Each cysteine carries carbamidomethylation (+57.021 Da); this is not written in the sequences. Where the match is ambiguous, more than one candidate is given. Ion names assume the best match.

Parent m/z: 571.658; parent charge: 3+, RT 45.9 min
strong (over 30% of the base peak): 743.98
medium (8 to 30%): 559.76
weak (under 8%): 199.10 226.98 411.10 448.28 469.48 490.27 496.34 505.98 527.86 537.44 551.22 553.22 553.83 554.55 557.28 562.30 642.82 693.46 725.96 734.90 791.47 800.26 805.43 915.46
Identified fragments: y12++ at 642.82, y13++ +T at 693.46, y14++ +T at 743.98, b2 +LI at 226.98, y14-H2O++ at 734.90, y15-H2O++ at 791.47, b10-H2O++ at 562.30, a2 at 199.10
Best candidate: LITTFTVHDLGTPGLK
How sure: high, 90%
Runners-up: n/a
Elemental formula: C79H129N19O23 | Theoretical neutral mass: 1711.9509 Da | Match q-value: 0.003 | From protein: Mitochondrial outer membrane protein porin 2 (VDAC2, Q6L5I5) | Residues: 82-97 | Precursor neutral mass: 1711.952 Da

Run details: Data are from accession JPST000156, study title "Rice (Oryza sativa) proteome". Organism: Oryza sativa. The sample: material: undifferentiated cultured cells; extract: tryptic digest; fraction: SCX flow-through. Protein digestion was performed with trypsin. Instrument: LTQ Orbitrap; fragmentation: CID. Expect fragment mass errors of up to 0.5 m/z.